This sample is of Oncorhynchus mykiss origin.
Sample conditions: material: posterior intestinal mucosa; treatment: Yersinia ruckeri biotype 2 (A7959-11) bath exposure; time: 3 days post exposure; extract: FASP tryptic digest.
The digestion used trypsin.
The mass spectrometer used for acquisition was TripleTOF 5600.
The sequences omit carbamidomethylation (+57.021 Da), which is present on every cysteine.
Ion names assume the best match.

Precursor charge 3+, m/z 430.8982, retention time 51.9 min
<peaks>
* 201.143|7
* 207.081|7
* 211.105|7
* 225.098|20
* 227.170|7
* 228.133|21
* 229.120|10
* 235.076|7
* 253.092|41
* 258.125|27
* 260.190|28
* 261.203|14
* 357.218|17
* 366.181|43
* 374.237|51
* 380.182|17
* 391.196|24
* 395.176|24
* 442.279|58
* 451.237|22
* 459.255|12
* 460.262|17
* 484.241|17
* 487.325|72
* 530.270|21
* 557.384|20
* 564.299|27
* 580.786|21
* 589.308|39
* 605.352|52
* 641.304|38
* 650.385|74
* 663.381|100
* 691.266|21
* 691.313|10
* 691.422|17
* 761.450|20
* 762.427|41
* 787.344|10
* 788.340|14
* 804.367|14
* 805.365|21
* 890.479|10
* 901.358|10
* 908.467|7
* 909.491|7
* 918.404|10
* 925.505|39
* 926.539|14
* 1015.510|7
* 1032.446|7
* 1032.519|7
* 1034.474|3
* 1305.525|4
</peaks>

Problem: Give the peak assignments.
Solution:
y3	374.237
y4	487.325
y5	650.385
y7	925.505
y9^2	589.308
b2	229.120
b3	366.181
b5	641.304
b6	804.367
y3-NH3	357.218
y9-NH3^2	580.786
b2-H2O	211.105
b6-NH3	787.344
int YLN	391.196

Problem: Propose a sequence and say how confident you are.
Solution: LDHFQYLNIK
Certainty: 0.99

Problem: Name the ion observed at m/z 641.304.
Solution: That peak, m/z 641.304, is b5: the first 5 residues (LDHFQ), charge 1+.